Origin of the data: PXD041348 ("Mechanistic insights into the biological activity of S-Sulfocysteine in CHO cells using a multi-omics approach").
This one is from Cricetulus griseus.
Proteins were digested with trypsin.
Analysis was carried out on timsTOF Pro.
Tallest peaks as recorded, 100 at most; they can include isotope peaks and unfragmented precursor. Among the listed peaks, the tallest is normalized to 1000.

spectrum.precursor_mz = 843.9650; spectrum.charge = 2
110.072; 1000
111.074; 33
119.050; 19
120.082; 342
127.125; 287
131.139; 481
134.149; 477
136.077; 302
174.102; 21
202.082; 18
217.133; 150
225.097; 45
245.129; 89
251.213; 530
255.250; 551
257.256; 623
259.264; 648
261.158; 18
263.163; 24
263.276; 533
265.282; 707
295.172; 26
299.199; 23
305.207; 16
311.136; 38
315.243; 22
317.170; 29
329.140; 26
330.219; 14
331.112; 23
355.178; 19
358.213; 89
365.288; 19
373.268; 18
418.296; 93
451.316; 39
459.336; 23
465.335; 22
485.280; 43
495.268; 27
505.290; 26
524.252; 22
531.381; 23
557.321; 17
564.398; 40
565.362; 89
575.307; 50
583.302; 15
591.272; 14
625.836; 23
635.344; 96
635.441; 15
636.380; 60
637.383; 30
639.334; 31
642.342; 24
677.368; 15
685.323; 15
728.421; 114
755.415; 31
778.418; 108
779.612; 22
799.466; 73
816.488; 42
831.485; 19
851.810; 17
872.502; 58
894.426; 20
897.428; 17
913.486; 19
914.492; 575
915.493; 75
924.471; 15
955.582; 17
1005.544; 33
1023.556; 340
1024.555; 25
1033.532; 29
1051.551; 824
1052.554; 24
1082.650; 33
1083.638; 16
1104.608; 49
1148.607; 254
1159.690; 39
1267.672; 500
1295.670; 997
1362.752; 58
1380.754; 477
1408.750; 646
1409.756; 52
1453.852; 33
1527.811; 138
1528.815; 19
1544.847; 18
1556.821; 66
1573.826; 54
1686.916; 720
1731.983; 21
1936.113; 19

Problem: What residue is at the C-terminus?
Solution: Leucine or isoleucine [L/I].

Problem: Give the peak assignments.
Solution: 636.38 [y5] | 418.30 [b1 +[TMTpro]-L] | 565.36 [b2 +F] | 728.42 [b3 +Y] | 799.47 [b4 +A] | 914.49 [b5 +D] | 1051.55 [b6 +H] | 1148.61 [b7 +P] | 1295.67 [b8 +F] | 1408.75 [b9 +I] | 778.42 [b10²⁺ +F] | 261.16 [y2-H2O] | 1033.53 [b6-H2O] | 639.33 [b8-H2O²⁺] | 1023.56 [a6] | 1267.67 [a8] | 1380.75 [a9] | 1686.92 [prec] | 217.13 [internal PF-CO] | 245.13 [internal PF] | 311.14 [internal FY] | 358.21 [internal PFI] | 495.27 [internal HPFI] | 110.07 [imm(H)] | 120.08 [imm(F)] | 136.08 [imm(Y)] | 127.13 [tag reporter] | 131.14 [tag reporter] | 134.15 [tag reporter] | 111.07 [imm(H) M+1] | 637.38 [y5 M+1] | 915.49 [b5 M+1] | 1024.56 [a6 M+1] | 1052.55 [b6 M+1] | 1409.76 [b9 M+1]

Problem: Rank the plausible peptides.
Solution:
1. [TMTpro]-LFYADHPFIFL (secure)

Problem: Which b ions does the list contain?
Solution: b1, b2, b3, b4, b5, b6, b7, b8, b9 and b10.

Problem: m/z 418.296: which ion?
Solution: The ion b1 gives the peak at m/z 418.296; it corresponds to the first residue (L), charge 1+.

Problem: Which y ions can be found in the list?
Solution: y5.

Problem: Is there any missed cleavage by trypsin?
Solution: Missed cleavages: none.